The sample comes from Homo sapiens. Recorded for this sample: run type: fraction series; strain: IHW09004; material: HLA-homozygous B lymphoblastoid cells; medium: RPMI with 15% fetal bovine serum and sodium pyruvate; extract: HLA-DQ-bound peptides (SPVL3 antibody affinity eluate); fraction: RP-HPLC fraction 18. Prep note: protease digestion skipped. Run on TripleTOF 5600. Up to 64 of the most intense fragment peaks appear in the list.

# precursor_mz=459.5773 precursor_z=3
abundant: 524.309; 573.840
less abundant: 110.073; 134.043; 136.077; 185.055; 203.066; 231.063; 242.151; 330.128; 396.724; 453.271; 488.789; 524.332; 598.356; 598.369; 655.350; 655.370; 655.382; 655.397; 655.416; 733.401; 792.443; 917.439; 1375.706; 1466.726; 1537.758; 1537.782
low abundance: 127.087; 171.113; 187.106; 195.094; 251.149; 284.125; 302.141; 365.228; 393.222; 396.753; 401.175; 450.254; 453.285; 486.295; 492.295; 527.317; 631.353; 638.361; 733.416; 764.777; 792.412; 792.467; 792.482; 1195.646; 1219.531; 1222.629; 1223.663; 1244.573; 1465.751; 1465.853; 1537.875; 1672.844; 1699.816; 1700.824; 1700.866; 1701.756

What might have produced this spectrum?
1) DDVAALHGPVVRQ [99%]

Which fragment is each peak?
[(110.073, "imm. H"), (171.113, "internal VA"), (203.066, "a2"), (231.063, "b2"), (242.151, "internal VAA"), (251.149, "internal LH"), (302.141, "a3"), (330.128, "b3"), (393.222, "internal AALH"), (396.724, "y7^2+"), (401.175, "b4"), (453.271, "y8^2+"), (488.789, "y9^2+"), (524.309, "y10^2+"), (573.840, "y11^2+"), (598.369, "y5"), (631.353, "y12^2+"), (638.361, "y6-NH3"), (655.382, "y6"), (792.443, "y7")]

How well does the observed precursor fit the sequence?
The theoretical m/z is 459.5809, which gives an error of -7.8 ppm.

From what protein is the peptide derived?
L-amino-acid oxidase (IL4I1, Q96RQ9), residues 421 to 433.

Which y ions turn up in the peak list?
y5, y6, y7, y8, y9, y10, y11 and y12.

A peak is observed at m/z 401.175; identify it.
The peak at m/z 401.175 is assigned to b4, which represents the first 4 residues (DDVA), charge 1+.